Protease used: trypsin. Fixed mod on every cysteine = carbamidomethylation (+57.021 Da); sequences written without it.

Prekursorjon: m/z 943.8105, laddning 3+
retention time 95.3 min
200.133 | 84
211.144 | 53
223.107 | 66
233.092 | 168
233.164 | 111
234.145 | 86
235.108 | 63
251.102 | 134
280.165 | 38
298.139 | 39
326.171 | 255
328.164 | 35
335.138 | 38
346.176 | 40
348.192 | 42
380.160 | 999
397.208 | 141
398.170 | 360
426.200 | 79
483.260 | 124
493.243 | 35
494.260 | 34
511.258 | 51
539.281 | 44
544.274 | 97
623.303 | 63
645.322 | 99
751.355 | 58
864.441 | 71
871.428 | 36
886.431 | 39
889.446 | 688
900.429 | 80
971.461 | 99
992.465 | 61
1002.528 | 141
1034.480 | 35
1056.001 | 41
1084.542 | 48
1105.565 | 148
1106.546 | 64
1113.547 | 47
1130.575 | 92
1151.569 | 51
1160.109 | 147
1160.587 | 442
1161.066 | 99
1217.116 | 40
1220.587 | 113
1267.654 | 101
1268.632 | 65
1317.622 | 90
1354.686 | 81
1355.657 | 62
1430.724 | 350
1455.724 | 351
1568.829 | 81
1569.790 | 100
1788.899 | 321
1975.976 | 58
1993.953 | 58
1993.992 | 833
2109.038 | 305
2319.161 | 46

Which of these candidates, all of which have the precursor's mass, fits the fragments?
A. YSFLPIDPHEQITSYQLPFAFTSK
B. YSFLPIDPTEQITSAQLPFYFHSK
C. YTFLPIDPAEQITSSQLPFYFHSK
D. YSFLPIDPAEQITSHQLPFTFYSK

YSFLPIDPAEQITSHQLPFTFYSK, candidate D. Counting the matched b and y ions gives 8 for A, 8 for B, 1 for C and 19 for D.

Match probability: 99%
Annotation: internal LP (211.14), a2 (223.11), b2-18 (233.09), y2 (234.15), internal SF (235.11), b2 (251.10), internal PAE (298.14), internal PID (326.17), internal PFT-18 (328.16), internal PFT (346.18), internal SFL (348.19), b3-18 (380.16), y3 (397.21), b3 (398.17), internal PAEQ (426.20), a4 (483.26), b4-18 (493.24), internal PIDPA (494.26), b4 (511.26), internal PAEQI (539.28), y4 (544.27), internal PIDPAE (623.30), y5 (645.32), y7-18 (871.43), y7 (889.45), y8 (1002.53), b19-17^2+ (1084.54), y9-17 (1113.55), y9 (1130.58), y20-17^2+ (1151.57), y20^2+ (1160.11), b21^2+ (1217.12), y10 (1267.65), y11 (1354.69), y12 (1455.72), y13 (1568.83), y17-18 (1975.98), y17 (1993.99), y18 (2109.04), y20 (2319.16)